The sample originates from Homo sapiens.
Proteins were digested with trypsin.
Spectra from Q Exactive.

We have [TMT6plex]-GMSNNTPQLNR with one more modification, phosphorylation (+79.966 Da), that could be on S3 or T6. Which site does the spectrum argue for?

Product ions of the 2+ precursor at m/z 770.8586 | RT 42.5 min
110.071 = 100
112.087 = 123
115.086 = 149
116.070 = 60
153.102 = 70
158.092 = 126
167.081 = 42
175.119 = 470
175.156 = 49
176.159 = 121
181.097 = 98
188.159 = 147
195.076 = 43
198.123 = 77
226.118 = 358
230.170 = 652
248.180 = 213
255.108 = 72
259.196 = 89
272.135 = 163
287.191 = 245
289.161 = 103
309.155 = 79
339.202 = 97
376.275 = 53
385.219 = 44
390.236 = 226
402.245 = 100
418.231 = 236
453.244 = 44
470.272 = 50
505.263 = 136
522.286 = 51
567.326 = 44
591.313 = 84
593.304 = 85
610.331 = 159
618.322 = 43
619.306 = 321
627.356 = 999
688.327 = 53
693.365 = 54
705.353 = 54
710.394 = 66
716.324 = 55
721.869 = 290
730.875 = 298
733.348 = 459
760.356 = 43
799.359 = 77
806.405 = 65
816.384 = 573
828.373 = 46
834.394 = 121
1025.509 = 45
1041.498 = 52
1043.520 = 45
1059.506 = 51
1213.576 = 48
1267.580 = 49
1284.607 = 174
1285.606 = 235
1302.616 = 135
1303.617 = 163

The residue carrying it is T6: [TMT6plex]-GMSNNT[Phospho]PQLNR. Localization to T6 is in line with b3 at 505.263, b4 at 619.306 and b5 at 733.348; localization to S3 is not.

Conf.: 99%
Peaks accounted for: imm. R-NH3 at 112.09, y1-NH3 at 158.09, y1 at 175.12, int PQ-CO at 198.12, int PQ at 226.12, intact tag at 230.17, a1 at 259.20, y2-NH3 at 272.14, b1 at 287.19, y2 at 289.16, int PQL at 339.20, y3-NH3 at 385.22, a2 at 390.24, y3 at 402.25, b2 at 418.23, int PQLN at 453.24, b3 at 505.26, a4 at 591.31, y5-NH3 at 610.33, b4 at 619.31, y5 at 627.36, a5 at 705.35, y6-H3PO4 at 710.39, b5-NH3 at 716.32, prec-H3PO4 2+ at 721.87, b5 at 733.35, b6-H3PO4 at 816.38, y9-H3PO4 at 1025.51, b8-H3PO4 at 1041.50